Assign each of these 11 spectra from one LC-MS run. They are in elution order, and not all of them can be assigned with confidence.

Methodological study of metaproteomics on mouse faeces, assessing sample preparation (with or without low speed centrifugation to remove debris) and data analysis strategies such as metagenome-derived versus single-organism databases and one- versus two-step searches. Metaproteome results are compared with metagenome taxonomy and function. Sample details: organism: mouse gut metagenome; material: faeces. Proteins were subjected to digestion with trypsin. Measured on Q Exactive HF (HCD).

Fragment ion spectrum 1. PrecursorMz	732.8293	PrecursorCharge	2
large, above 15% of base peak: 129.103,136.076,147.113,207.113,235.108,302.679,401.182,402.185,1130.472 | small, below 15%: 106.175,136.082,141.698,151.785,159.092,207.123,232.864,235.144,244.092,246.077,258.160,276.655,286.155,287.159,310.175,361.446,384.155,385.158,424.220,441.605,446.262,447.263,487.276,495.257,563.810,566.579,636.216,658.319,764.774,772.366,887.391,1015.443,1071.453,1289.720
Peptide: AYVDQDNYANYK with an M+1 precursor [very strong]
Marked peaks:
  147.113 y1
  310.175 y2
  424.220 y3
  495.257 y4
  658.319 y5
  772.366 y6
  887.391 y7
  1015.443 y8
  1130.472 y9
  235.108 b2
  129.103 y1-H2O
  207.113 a2
  244.092 DQ internal
  136.076 immonium Y

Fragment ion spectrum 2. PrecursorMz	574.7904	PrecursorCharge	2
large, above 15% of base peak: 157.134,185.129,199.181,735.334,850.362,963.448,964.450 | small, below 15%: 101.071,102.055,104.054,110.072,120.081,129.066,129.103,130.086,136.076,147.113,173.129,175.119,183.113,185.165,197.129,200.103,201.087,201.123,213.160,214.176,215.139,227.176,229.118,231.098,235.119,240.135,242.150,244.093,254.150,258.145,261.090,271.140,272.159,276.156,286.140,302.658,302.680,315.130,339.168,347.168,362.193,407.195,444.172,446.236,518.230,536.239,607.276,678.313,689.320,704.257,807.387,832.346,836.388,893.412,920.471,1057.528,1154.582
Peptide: ALIDGAAEMEK with an M+1 precursor [very strong]
Marked peaks:
  147.113 y1
  276.156 y2
  407.195 y3
  536.239 y4
  607.276 y5
  678.313 y6
  735.334 y7
  850.362 y8
  963.448 y9
  185.129 b2
  129.103 y1-H2O
  130.086 y1-NH3
  258.145 y2-H2O
  518.230 y4-H2O
  832.346 y8-H2O
  157.134 a2
  101.071 GA-CO internal
  129.066 GA internal
  199.181 LI-CO internal
  200.103 GAA internal
  201.087 AE internal
  201.123 ID-CO internal
  227.176 LI internal
  229.118 ID internal
  244.093 DGA internal
  261.090 EM internal
  286.140 IDG internal
  315.130 DGAA internal
  102.055 immonium E
  104.054 immonium M
  964.450 y9 isotope

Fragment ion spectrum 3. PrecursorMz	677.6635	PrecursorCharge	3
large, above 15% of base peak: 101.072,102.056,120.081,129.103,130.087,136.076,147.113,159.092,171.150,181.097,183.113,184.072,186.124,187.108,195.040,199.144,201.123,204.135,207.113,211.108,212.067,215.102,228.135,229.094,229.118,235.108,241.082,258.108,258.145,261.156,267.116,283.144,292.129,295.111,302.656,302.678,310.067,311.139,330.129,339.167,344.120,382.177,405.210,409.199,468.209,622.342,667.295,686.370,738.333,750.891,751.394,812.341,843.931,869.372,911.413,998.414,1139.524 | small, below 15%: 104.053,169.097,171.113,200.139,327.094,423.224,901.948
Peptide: NNDWEQGIRPSNTLGSGGK with an M+1 precursor [very strong]
Marked peaks:
  147.113 y1
  204.135 y2
  261.156 y3
  405.210 y5
  622.342 y13 2+
  686.370 y14 2+
  750.891 y15 2+
  843.931 y16 2+
  229.094 b2
  344.120 b3
  129.103 y1-H2O
  130.087 y1-NH3
  186.124 y2-H2O
  187.108 y2-NH3
  212.067 b2-NH3
  327.094 b3-NH3
  258.145 LGS internal
  101.072 immonium Q
  102.056 immonium E
  159.092 immonium W
  751.394 y15 2+ isotope

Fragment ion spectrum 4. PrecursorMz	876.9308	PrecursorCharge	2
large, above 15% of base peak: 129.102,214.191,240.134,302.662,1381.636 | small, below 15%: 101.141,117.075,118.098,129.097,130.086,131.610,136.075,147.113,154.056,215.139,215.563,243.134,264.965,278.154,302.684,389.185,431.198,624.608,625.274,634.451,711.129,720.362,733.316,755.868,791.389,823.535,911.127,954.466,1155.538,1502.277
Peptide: IEKPENSYAALEEMK with an M+1 precursor [very strong]
Marked peaks:
  147.113 y1
  278.154 y2
  720.362 y6
  791.389 y7
  954.466 y8
  1155.538 y10
  1381.636 y12
  243.134 b2
  129.102 y1-H2O
  130.086 y1-NH3
  389.185 y3-H2O
  215.139 a2
  136.075 immonium Y

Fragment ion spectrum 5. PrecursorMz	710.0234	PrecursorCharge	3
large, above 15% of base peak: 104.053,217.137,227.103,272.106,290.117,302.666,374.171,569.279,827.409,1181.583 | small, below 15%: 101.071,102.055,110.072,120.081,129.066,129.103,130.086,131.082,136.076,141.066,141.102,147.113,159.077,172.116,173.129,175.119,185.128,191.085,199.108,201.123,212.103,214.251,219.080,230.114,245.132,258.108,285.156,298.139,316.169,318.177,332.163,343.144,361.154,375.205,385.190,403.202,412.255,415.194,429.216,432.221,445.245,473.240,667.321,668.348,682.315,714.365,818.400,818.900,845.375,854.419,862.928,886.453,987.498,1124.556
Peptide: ASMIAPEFVGHTFAVHNGNK with an M+1 precursor [very strong]
Marked peaks:
  147.113 y1
  131.082 y2 2+
  318.177 y3
  432.221 y4
  569.279 y5
  668.348 y6
  886.453 y8
  987.498 y9
  1124.556 y10
  1181.583 y11
  714.365 y13 2+
  827.409 y15 2+
  862.928 y16 2+
  159.077 b2
  290.117 b3
  403.202 b4
  129.103 y1-H2O
  130.086 y1-NH3
  415.194 y4-NH3
  818.400 y15-H2O 2+
  818.900 y15-NH3 2+
  854.419 y16-NH3 2+
  141.066 b2-H2O
  272.106 b3-H2O
  385.190 b4-H2O
  375.205 a4
  185.128 IA internal
  191.085 SM-CO internal
  199.108 PE-CO internal
  217.137 MI-CO internal
  219.080 SM internal
  227.103 PE internal
  245.132 MI internal
  298.139 APE internal
  316.169 MIA internal
  332.163 SMI internal
  374.171 PEF internal
  473.240 PEFV internal
  667.321 PEFVGH internal
  102.055 immonium E
  104.053 immonium M
  110.072 immonium H
  120.081 immonium F

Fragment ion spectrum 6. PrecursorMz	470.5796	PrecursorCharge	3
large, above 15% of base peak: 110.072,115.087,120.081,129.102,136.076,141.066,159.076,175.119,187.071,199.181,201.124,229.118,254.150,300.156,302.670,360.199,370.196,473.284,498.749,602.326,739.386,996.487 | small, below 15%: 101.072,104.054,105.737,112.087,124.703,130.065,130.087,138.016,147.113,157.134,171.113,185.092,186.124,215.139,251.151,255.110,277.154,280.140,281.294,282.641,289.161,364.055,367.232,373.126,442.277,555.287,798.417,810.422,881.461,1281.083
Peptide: ADLLDAAHELANR with an M+1 precursor [very strong]
Marked peaks:
  175.119 y1
  289.161 y2
  360.199 y3
  473.284 y4
  602.326 y5
  739.386 y6
  370.196 y6 2+
  810.422 y7
  881.461 y8
  996.487 y9
  498.749 y9 2+
  555.287 y10 2+
  187.071 b2
  300.156 b3
  159.076 a2
  201.124 DL-CO internal
  229.118 DL internal
  280.140 AAH internal
  110.072 immonium H
  112.087 immonium R-NH3

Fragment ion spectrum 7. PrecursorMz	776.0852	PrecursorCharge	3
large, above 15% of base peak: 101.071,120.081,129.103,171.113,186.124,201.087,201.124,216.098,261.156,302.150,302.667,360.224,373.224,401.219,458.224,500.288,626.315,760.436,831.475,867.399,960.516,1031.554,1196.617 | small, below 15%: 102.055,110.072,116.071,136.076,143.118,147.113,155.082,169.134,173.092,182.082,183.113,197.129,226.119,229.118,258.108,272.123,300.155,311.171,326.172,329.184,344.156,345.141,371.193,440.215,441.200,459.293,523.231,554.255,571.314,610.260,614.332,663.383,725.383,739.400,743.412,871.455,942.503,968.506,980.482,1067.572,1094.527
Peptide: no peptide assigned

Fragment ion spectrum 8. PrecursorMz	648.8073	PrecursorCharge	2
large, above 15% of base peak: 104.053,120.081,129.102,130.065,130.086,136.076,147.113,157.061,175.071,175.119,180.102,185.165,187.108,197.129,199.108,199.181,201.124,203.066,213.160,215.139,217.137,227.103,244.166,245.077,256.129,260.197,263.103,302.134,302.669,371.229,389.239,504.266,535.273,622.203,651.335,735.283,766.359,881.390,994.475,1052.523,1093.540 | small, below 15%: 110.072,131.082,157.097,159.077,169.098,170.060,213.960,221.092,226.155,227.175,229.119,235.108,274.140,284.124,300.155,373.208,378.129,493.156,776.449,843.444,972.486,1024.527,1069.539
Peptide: SDVLDDFDEIK with an M+1 precursor [very strong]
Marked peaks:
  147.113 y1
  260.197 y2
  389.239 y3
  504.266 y4
  651.335 y5
  766.359 y6
  881.390 y7
  994.475 y8
  1093.540 y9
  203.066 b2
  302.134 b3
  129.102 y1-H2O
  130.086 y1-NH3
  371.229 y3-H2O
  284.124 b3-H2O
  175.071 a2
  274.140 a3
  185.165 VL-CO internal
  201.124 LD-CO internal
  213.160 VL internal
  229.119 LD internal
  235.108 DF-CO internal
  245.077 DE internal
  263.103 DF internal
  378.129 DDF internal
  493.156 DDFD internal
  120.081 immonium F

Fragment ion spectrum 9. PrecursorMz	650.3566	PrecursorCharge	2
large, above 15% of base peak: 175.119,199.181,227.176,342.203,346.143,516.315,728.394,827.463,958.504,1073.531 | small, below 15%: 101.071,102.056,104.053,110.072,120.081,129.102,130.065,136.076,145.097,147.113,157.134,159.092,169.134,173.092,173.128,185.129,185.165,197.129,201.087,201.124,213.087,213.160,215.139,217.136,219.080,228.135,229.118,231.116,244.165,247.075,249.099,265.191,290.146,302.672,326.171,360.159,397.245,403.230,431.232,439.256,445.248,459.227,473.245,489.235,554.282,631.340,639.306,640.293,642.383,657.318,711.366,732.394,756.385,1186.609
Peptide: unidentified

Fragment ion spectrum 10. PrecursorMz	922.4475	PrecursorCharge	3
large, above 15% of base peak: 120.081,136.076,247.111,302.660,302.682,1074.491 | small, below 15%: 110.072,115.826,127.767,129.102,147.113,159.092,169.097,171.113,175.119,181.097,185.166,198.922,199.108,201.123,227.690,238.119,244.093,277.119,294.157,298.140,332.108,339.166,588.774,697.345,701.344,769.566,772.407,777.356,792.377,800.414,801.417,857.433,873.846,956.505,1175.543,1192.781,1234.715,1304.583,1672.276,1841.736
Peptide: LMHGVYVGVTGPTFETPAEYEFYR with an M+2 precursor [strong]
Marked peaks:
  175.119 y1
  777.356 y5
  1074.491 y8
  1175.543 y9
  1304.583 y10
  701.344 b6
  800.414 b7
  857.433 b8
  956.505 b9
  294.157 HGV internal
  298.140 PAE internal
  110.072 immonium H
  120.081 immonium F
  136.076 immonium Y
  801.417 b7 isotope

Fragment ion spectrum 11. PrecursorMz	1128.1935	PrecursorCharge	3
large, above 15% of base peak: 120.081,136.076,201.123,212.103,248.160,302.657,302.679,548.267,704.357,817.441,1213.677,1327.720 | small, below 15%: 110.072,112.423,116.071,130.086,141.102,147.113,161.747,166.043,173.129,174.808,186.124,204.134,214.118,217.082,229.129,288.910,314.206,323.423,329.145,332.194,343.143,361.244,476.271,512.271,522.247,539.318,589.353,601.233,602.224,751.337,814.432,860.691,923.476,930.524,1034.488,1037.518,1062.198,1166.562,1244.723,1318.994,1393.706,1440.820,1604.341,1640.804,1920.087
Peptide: SGDPNMGNSPVPTHWYPYTLENGNYLDITK with an M+2 precursor [moderate] or SGDPNMGN[Deamidated]SPVPTHWYPYTLENGNYLDITK with an M+1 precursor [very weak]
The 1 Da shift has two readings: isotope or deamidation.
Marked peaks, taking the likeliest candidate:
  147.113 y1
  248.160 y2
  361.244 y3
  476.271 y4
  589.353 y5
  923.476 y8
  1037.518 y9
  1166.562 y10
  1640.804 y14
  602.224 b6
  130.086 y1-NH3
  116.071 y2-NH3 2+
  343.143 PNM internal
  522.247 PTHW internal
  110.072 immonium H
  136.076 immonium Y